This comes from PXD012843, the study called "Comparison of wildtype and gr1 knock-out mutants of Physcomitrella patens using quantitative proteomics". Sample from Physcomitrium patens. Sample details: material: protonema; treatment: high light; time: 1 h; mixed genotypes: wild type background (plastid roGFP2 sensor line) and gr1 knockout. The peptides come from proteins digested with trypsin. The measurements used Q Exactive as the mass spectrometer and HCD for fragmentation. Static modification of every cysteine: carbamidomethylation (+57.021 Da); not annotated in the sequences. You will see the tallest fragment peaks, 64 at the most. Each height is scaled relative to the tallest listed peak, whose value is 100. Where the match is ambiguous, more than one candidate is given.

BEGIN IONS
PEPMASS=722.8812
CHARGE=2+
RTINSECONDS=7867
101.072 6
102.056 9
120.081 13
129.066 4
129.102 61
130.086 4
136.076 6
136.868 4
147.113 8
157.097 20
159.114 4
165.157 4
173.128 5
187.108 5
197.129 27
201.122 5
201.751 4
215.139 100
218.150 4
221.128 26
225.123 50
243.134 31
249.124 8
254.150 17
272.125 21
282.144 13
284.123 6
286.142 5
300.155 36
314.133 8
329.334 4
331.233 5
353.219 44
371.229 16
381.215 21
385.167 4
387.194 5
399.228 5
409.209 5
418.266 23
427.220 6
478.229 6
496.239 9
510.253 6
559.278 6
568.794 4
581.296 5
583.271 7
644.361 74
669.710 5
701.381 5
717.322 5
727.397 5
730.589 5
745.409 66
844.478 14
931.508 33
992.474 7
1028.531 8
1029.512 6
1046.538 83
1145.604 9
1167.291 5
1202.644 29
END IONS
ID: ELGVDSVTPESLAK - 99%
Elemental formula: C62H105N15O24
Theoretical neutral mass: 1443.7457 Da
Precursor mass error: +1.5 ppm
Bond coverage: 11 of 13
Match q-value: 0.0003
Protein's organism: Physcomitrium patens
Neutral mass: 1443.748 Da
Stretches of unproven order: E1-L2, P9-E10
What each peak is: 147.113: y1, 218.150: y2, 331.233: y3, 418.266: y4, 644.361: y6, 745.409: y7, 844.478: y8, 931.508: y9, 1046.538: y10, 1145.604: y11, 243.134: b2, 300.155: b3, 399.228: b4, 129.102: y1-H2O, 130.086: y1-NH3, 201.122: y2-NH3, 727.397: y7-H2O, 1028.531: y10-H2O, 1029.512: y10-NH3, 225.123: b2-H2O, 282.144: b3-H2O, 381.215: b4-H2O, 496.239: b5-H2O, 583.271: b6-H2O, 102.056: a1, 215.139: a2, 371.229: a4, 157.097: int(GV), 159.114: int(SV-CO), 187.108: int(SV), 272.125: int(GVD), 314.133: int(PES), 427.220: int(VTPE)